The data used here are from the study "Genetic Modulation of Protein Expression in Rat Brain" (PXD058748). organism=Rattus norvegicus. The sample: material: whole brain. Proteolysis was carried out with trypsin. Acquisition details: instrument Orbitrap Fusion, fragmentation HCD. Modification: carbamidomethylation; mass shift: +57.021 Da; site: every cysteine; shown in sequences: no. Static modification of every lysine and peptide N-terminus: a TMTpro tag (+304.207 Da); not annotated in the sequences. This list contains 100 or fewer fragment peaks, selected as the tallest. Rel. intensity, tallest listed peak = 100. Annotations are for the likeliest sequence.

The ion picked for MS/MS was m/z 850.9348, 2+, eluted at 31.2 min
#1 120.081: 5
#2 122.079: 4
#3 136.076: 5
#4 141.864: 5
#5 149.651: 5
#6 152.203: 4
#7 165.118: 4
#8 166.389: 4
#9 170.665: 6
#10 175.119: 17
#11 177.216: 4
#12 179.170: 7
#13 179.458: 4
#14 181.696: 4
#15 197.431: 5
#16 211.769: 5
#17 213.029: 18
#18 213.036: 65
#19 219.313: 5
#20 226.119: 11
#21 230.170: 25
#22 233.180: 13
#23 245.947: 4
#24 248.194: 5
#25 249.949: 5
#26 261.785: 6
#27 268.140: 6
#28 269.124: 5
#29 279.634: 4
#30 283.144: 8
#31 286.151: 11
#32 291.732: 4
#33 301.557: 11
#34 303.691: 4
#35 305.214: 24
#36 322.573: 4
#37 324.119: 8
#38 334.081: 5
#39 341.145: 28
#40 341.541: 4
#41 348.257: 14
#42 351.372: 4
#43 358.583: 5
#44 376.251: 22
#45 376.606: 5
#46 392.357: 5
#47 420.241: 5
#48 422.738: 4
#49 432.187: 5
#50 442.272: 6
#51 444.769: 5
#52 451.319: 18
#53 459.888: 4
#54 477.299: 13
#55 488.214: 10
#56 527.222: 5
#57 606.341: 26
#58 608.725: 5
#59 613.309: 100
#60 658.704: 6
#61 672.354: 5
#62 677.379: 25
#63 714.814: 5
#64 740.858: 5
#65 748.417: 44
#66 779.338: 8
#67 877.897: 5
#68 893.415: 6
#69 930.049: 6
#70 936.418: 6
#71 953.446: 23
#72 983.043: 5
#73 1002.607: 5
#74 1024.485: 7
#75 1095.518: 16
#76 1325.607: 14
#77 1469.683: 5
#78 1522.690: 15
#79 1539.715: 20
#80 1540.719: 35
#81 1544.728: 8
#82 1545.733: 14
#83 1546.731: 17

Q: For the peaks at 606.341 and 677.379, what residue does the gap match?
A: Observed 71.038, residue mass 71.037, matched to alanine (A).

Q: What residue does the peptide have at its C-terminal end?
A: Residue: arginine (R).

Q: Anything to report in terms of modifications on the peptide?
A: The answer is no.

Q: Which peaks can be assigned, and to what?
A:
- 175.119: y1
- 613.309: y4
- 953.446: y7
- 1024.485: y8
- 1095.518: y9
- 1325.607: y11
- 376.251: b1
- 477.299: b2
- 606.341: b3
- 677.379: b4
- 748.417: b5
- 286.151: y2-NH3
- 936.418: y7-NH3
- 348.257: a1
- 341.145: internal-PQD
- 488.214: internal-PQDF
- 779.338: internal-PQDFYQ
- 120.081: imm. F
- 136.076: imm. Y
- 305.214: cleaved tag

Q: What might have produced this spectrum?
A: ATEAAPQDFYQR - 0.99

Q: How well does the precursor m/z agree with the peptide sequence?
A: m/z (calc) = 850.9318; error = +3.5 ppm.

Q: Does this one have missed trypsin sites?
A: None were missed.

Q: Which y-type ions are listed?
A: y1, y4, y7, y8, y9 and y11.